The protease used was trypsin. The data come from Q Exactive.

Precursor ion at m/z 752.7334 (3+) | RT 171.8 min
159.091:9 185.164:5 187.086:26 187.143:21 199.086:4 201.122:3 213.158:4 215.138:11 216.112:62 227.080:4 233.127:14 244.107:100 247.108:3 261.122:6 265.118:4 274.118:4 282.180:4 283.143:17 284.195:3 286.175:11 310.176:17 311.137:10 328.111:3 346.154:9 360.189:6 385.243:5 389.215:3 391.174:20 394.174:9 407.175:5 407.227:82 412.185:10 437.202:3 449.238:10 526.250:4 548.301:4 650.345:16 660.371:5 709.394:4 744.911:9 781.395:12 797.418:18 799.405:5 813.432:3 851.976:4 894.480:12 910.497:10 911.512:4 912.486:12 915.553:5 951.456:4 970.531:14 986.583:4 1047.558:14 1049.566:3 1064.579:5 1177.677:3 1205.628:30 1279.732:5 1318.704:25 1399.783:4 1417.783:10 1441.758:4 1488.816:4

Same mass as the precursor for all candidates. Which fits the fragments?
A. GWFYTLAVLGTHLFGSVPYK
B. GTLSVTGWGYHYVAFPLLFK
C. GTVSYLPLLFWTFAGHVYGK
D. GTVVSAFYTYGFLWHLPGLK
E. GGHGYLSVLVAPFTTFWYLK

A: GWFYTLAVLGTHLFGSVPYK. Totals of matched b and y ions: 15 for A, 1 for B, 1 for C, 1 for D and 0 for E.

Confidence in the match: 99%
Assignments: 159.091 immonium W, 185.164 VL-CO internal, 187.143 TL-CO internal, 213.158 VL internal, 215.138 TL internal, 216.112 a2, 233.127 PY-CO internal, 244.107 b2, 247.108 YT-H2O internal, 261.122 PY internal, 265.118 YT internal, 283.143 FY-CO internal, 284.195 LAV internal, 286.175 TLA internal, 310.176 y2, 311.137 FY internal, 360.189 VPY internal, 385.243 TLAV internal, 389.215 y3-H2O, 391.174 b3, 394.174 FYT-H2O internal, 407.227 y3, 412.185 FYT internal, 449.238 YTLA internal, 650.345 y6, 709.394 y13^2, 744.911 y14^2, 797.418 y7, 851.976 y16^2, 910.497 y8, 1047.558 y9, 1205.628 y11, 1318.704 y12, 1399.783 y13-H2O, 1417.783 y13, 1441.758 b13-H2O, 1488.816 y14